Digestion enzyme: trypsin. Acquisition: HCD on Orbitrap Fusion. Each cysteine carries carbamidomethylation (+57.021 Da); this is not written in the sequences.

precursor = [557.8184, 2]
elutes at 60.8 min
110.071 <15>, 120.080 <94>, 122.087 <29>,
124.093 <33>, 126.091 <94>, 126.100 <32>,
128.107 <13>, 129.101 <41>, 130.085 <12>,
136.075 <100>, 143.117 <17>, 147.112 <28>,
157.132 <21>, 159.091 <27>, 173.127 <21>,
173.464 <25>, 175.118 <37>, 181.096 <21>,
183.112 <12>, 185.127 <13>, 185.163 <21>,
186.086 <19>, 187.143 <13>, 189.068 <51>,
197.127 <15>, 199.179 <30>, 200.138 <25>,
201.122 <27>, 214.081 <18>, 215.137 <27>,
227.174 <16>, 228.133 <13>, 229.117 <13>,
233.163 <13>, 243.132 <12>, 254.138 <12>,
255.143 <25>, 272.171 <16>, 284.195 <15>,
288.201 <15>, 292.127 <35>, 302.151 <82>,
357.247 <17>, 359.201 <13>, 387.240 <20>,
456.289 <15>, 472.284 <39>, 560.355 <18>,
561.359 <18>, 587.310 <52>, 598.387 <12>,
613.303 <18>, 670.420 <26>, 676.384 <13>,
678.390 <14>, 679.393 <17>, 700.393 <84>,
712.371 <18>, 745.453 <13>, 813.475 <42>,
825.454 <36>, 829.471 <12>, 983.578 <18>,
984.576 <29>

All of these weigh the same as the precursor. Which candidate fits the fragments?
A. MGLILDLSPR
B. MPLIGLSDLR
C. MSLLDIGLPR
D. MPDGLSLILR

A
Matched b and y ions: 10 for A, 3 for B, 3 for C and 3 for D.

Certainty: almost certain, 99%
Annotated peaks: y1 (175.118); b2 (189.068); y2-NH3 (255.143); y2 (272.171); internal GLI (284.195); b3 (302.151); y3 (359.201); y4 (472.284); y5 (587.310); y6 (700.393); y7 (813.475); b8-H2O (825.454); y9 (983.578)